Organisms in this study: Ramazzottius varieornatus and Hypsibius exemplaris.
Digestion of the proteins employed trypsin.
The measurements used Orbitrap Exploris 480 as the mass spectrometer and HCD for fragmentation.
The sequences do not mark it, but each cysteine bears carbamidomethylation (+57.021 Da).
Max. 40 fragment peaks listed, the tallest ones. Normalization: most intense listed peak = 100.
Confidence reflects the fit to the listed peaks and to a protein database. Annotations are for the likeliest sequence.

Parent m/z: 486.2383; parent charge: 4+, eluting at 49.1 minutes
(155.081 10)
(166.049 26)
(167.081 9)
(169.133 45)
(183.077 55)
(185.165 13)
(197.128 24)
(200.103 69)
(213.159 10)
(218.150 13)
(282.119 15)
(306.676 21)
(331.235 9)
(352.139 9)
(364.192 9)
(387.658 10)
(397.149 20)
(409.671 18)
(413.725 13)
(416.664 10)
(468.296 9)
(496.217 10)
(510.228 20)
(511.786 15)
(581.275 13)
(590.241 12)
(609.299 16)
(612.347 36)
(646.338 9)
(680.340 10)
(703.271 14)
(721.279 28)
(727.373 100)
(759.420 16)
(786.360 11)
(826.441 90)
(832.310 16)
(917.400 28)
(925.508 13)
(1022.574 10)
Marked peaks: 218.150 -> y2; 331.235 -> y3; 468.296 -> y4; 612.347 -> y6; 306.676 -> y6^2; 727.373 -> y7; 364.192 -> y7^2; 826.441 -> y8; 413.725 -> y8^2; 925.508 -> y9; 1022.574 -> y10; 511.786 -> y10^2; 200.103 -> b2; 183.077 -> b2-NH3; 169.133 -> internal PV-CO; 197.128 -> internal PV; 282.119 -> internal GSH; 397.149 -> internal DGSH
Peptide candidates:
1. AQMGM(ox)HFTPVVDGSHIAK - 0.70
2. AQM(ox)GMHFTPVVDGSHIAK - 0.30
These differ only in where the modification sits.
Protein match: Carboxylic ester hydrolase (RvY_03940-1, A0A1D1UT99); Protein's organism: Ramazzottius varieornatus